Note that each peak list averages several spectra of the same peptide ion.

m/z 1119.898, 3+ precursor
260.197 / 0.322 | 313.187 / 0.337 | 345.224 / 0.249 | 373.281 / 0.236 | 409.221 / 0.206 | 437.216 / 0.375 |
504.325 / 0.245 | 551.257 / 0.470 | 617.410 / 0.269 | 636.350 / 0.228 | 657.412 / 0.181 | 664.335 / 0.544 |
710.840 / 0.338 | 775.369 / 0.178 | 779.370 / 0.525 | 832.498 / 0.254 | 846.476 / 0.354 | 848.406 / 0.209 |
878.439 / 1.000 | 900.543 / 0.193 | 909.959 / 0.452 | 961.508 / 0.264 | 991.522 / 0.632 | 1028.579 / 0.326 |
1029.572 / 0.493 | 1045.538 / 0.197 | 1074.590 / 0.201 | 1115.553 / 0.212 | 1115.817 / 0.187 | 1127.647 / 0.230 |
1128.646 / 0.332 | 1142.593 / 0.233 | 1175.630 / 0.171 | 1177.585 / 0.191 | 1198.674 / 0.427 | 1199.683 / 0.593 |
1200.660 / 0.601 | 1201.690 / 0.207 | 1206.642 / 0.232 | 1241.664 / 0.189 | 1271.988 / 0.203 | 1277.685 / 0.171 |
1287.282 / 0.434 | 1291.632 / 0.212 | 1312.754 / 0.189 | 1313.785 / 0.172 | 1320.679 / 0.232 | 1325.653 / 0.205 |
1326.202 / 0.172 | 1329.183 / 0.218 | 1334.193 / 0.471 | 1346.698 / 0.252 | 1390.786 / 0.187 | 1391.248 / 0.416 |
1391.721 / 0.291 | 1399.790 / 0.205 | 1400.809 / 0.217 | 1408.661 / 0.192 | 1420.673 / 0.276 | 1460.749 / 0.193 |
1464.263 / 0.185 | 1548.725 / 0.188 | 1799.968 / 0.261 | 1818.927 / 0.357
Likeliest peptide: GN(deam)EQFIN(deam)AAKIITHPNFNGNTLDNDIMLIK, favoured
Peak assignments: y2 at 260.197; y3 at 373.281; y4 at 504.325; y5 at 617.410; y7 at 846.476; y8 at 961.508; y9 at 1074.590; y10 at 1175.630; y12 at 1346.698; y13 at 1460.749; y16 at 1818.927; y16²⁺ at 909.959; y22²⁺ at 1241.664; y25²⁺ at 1391.248; y11-H2O²⁺ at 636.350; y24-NH3²⁺ at 1326.202

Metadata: The sample is from Escherichia coli. The technique used to fragment the peptides was HCD.